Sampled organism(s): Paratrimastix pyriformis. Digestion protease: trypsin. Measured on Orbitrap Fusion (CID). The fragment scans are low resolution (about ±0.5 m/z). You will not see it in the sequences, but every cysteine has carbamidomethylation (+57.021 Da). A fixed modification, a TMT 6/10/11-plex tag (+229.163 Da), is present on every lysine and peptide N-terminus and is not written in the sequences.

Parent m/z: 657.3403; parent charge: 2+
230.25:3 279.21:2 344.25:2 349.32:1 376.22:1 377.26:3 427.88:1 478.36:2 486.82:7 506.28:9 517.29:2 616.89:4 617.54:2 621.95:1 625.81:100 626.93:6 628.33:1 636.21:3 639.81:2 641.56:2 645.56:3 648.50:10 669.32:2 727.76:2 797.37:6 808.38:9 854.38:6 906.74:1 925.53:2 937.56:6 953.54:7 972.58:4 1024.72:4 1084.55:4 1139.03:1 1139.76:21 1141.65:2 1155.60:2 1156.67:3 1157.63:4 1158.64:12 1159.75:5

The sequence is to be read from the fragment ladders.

Precursor record: m/z 657.3403 | charge 2+ | neutral mass 1312.666 Da.

y ladder (C-terminus first), start = water + proton (19.018):
y 645.56: +626.54 = an unresolved gap
y 808.38: +162.82 = Y
y 937.56: +129.18 = E
Delta (MH+ - last y): 376.11 = F with the terminal +229.16

The b series is read from the N-terminus and starts from a proton (1.007):
b1 377.26: +376.25 = F with the terminal +229.16
b2 506.28: +129.02 = E
b3 669.32: +163.04 = Y
b4 797.37: +128.05 = Q
b5 854.38: +57.01 = G
b6 953.54: +99.16 = V
b7 1024.72: +71.18 = A
b8 1139.76: +115.04 = D
From the end of the b ladder to the whole peptide (MH+, less water): 155.90 = R

The peptide assignment is FEYQGVADR, for which the calculated mass is 1312.661 Da.

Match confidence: almost certain, 99%
Ions assigned:
1139.76,b8
648.50,p-H2O²⁺
506.28,b2
808.38,y7
953.54,b6
854.38,b5
797.37,b4
937.56,y8
1024.72,b7
645.56,y6
377.26,b1
669.32,b3